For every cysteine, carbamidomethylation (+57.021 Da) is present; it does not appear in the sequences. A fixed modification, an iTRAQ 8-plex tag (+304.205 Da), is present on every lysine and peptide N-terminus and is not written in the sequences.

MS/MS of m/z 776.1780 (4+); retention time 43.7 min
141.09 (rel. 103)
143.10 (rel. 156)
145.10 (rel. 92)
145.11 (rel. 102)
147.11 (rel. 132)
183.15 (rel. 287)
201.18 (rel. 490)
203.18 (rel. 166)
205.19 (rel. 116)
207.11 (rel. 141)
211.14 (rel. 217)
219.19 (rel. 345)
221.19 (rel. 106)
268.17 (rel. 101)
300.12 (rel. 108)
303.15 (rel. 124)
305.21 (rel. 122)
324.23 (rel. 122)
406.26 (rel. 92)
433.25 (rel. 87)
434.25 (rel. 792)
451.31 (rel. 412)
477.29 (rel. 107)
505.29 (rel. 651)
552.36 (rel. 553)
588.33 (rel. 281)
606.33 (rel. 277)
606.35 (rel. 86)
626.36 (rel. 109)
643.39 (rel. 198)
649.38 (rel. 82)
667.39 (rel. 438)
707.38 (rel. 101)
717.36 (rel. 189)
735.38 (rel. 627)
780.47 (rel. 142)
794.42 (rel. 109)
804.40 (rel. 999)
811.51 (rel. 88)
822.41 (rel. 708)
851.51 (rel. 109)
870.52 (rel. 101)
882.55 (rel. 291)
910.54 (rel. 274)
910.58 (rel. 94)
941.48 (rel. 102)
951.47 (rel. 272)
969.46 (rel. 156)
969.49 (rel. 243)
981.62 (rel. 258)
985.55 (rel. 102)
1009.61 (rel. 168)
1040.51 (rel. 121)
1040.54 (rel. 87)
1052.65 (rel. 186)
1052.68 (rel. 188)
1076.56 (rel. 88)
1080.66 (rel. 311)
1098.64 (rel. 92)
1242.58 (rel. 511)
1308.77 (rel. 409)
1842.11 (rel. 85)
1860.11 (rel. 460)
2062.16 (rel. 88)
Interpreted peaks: b5-H2O (804.40), b1 (434.25), b5 (822.41), b2 (505.29), b4 (735.38), y2 (552.36), b9 (1242.58), y14 (1860.11), y3 (667.39), y1 (451.31), int PI-CO (183.15), b3-H2O (588.33), b3 (606.33), b6-H2O (951.47), b6 (969.49), int PI (211.14), int PILYR (643.39), b4-H2O (717.36), y4 (780.47), whole tag (305.21), int PIL (324.23), b7 (1040.51), y5 (851.51), a2 (477.29), a6 (941.48), int PVA (268.17), a4 (707.38), a1 (406.26), b17²⁺ (1076.56), y16 (2062.16), y14-H2O (1842.11), y3-H2O (649.38)
First choice: EATESFASDPILYRPVAVALDTK (prob. 0.99)
Formula: C126[13C]14H225N33[15N]2O43; Calculated mass: 3100.6906 Da; Error: -2.5 ppm; Intensity explained: 64%; Backbone bonds with an ion: 14 of 22; Species: Mus musculus; Precursor neutral mass: 3100.683 Da

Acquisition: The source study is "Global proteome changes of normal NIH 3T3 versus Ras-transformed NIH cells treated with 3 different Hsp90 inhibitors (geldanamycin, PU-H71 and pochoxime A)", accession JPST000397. The sample was prepared from Mus musculus. Experimental condition: material: cultured fibroblast cells; time: 24 h treatment; medium: DMEM with 10% fetal bovine serum; mixed in run: normal NIH-3T3 and Ras-transformed NIH-3T3 cells treated with vehicle (DMSO), geldanamycin, PU-H71 or pochoxime A. Proteins were proteolysed with trypsin. MS/MS acquired on TripleTOF 5600.